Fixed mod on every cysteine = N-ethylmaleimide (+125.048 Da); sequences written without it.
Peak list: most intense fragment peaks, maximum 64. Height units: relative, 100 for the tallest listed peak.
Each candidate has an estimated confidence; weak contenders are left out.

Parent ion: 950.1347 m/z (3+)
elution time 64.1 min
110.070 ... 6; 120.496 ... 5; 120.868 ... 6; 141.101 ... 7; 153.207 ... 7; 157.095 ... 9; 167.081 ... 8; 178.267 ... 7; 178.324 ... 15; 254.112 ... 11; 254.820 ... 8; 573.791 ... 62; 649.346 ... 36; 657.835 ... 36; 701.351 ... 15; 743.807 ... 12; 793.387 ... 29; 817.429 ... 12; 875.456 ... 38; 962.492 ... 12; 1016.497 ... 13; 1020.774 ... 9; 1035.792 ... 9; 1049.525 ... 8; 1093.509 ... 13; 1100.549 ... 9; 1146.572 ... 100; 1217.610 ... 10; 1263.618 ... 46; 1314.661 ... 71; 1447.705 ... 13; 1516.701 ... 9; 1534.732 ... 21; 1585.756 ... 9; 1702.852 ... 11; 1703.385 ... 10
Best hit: GIPMHIPAPAYDPSSPAPSSPSIASSSAR
Estimated confidence: highly likely
Other contenders: none in contention
Mods: none
Formula: C124H194N34O41S
Theoretical neutral mass: 2847.3861 Da
Neutral mass: 2847.382 Da
Order not fixed by the main ion series: G1-I6, P7-A8, P9-D12, P13-S14, P21-R29
Ions assigned:
875.456 y9
962.492 y10
1049.525 y11
1146.572 y12
573.791 y12 2+
1217.610 y13
1314.661 y14
657.835 y14 2+
701.351 y15 2+
1585.756 y17
793.387 y17 2+
1016.497 y21 2+
649.346 b6
817.429 b8
1263.618 b12
1447.705 b14
1534.732 b15
1516.701 b15-H2O
110.070 immonium H

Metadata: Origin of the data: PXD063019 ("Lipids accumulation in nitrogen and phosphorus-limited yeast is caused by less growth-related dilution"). The study's record names Yarrowia lipolytica and Rhodotorula toruloides. Recorded for this sample: strain: IFO0880; material: cells; method: label-free data-dependent acquisition, Orbitrap Fusion Lumos. Protein cleavage by trypsin. Spectra were acquired by HCD fragmentation.